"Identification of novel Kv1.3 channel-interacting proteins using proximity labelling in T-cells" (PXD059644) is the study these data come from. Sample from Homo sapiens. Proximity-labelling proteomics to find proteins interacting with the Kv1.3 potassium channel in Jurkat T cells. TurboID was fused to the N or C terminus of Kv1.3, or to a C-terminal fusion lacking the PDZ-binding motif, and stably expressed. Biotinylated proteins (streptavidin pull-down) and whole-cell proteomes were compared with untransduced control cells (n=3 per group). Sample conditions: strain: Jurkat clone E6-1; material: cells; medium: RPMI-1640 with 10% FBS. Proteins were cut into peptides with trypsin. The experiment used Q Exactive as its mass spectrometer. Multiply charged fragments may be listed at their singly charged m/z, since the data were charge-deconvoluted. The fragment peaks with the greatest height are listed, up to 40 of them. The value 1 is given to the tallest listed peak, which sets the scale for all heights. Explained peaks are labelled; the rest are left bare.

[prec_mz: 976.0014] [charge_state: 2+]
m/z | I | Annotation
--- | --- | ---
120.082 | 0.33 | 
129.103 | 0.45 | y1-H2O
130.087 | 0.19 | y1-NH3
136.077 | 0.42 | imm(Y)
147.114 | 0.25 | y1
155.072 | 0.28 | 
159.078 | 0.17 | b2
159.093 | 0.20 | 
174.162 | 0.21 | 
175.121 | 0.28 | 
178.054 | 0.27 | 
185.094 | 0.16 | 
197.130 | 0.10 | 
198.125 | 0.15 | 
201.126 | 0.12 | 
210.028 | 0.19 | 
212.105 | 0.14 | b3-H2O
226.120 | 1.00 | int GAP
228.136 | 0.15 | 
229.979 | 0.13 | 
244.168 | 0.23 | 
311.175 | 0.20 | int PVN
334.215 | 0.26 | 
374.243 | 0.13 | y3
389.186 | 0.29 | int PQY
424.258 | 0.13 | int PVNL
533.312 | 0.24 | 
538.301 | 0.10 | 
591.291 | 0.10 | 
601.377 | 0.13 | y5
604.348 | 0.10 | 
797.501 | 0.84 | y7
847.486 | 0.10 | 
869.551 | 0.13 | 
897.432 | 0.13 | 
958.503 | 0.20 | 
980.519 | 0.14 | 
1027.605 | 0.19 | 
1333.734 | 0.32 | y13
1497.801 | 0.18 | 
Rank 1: TGAPQYGSYGTAPVNLNIK
Assignment confidence: 0.90
Competing matches: none
Modifications: none; Theoretical neutral mass: 1949.9847 Da; Mass error: +1.8 ppm; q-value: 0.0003; From protein: Pre-mRNA 3'-end-processing factor FIP1 (FIP1L1, Q6UN15); Stretches of unproven order: T1-G2, A3-Y6, G7-A12, P13-V14, N15-L16, N17-I18